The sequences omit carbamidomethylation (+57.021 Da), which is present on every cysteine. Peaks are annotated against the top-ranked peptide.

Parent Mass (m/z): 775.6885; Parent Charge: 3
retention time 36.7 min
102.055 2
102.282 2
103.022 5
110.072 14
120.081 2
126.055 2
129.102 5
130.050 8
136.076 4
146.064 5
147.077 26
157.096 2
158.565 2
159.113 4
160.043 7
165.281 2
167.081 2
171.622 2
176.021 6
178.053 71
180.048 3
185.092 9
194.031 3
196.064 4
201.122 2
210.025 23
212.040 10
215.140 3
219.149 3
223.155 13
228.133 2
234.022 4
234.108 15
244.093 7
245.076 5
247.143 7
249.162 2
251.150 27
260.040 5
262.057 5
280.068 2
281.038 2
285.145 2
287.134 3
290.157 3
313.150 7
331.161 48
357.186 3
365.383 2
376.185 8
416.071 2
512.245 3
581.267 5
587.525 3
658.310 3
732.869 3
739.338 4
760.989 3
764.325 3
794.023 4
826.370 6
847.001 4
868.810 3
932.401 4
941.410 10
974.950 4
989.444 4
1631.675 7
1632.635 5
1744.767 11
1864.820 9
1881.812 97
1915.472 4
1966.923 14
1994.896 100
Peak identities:
mz,ion
102.055,Imm-E
110.072,Imm-H
130.050,y1-NH3
147.077,y1
157.096,int SP-CO
167.081,int SP-H2O
185.092,int SP
201.122,int LS
223.155,a2
234.108,y2
244.093,int QD
245.076,int ED
251.150,b2
313.150,y3-H2O
331.161,y3
581.267,b5
658.310,y11²⁺
739.338,b7
826.370,b8
932.401,b17-H2O²⁺
941.410,b17²⁺
989.444,b18-NH3²⁺
1881.812,b17
1994.896,b18
Match: HLSQDTGSPSGMRPWEDLPSQ
Est. probability: 90%
Formula: C98H149N29O35S
Theoretical neutral mass: 2324.0492 Da
Matched intensity: 58%
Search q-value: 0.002
Protein: Coagulation factor V (F5, P12259)
Taxon: Homo sapiens
Neutral mass: 2324.044 Da
Residues whose order the peaks leave open: H1-L2, S3-D5, T6-G7, P9-S10, G11-D17

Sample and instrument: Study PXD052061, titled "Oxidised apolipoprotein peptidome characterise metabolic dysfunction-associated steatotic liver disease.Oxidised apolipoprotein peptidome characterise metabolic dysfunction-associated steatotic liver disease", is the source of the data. In terms of species, the sample is from Homo sapiens. Sample details: material: serum. These peptides were analyzed without prior protease digestion. Recorded on Q Exactive.